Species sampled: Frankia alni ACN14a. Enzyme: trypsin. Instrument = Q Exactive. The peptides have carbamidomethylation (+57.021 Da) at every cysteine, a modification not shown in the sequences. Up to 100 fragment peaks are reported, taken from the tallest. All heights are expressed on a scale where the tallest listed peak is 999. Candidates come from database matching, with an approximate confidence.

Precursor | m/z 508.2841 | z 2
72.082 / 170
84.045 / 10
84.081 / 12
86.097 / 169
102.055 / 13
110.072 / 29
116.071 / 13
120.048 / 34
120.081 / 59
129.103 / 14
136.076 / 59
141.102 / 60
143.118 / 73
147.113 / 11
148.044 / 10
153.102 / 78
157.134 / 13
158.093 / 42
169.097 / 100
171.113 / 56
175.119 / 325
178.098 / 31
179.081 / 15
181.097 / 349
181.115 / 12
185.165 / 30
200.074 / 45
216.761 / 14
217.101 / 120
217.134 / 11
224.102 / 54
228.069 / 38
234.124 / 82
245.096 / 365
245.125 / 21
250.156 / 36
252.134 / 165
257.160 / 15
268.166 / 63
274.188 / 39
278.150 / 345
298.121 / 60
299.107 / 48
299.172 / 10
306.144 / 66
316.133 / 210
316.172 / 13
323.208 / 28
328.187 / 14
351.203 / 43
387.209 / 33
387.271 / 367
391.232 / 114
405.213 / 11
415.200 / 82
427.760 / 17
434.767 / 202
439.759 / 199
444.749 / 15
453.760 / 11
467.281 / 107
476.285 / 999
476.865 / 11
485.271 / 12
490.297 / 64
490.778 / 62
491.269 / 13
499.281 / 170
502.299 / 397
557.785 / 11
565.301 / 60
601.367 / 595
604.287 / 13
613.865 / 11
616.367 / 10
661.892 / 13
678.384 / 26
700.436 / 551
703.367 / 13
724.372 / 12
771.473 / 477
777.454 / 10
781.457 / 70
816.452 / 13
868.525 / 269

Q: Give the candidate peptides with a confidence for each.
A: M[Oxidation]PAVVDLVR, 0.99

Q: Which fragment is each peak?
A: 476.285 (precursor-CH4SO 2+), 601.367 (y5), 700.436 (y6), 771.473 (y7), 502.299 (y4), 387.271 (y3), 245.096 (b2), 181.097 (b2-CH4SO), 175.119 (y1), 868.525 (y8), 316.133 (b3), 434.767 (y8 2+), 499.281 (precursor-H2O 2+), 72.082 (imm(V)), 86.097 (imm(L/I)), 252.134 (b3-CH4SO), 217.101 (a2), 169.097 (PA internal), 415.200 (b4), 143.118 (AV-CO internal), 268.166 (PAV internal), 141.102 (PA-CO internal), 565.301 (b6-CH4SO), 298.121 (b3-H2O), 171.113 (AV internal), 351.203 (b4-CH4SO), 158.093 (y1-NH3), 274.188 (y2), 120.048 (a1), 387.209 (a4), 678.384 (b7-CH4SO), 257.160 (y2-NH3), 328.187 (VDL internal), 724.372 (b7-H2O), 485.271 (y4-NH3), 777.454 (b8-CH4SO)

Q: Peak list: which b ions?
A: b2, b3 and b4.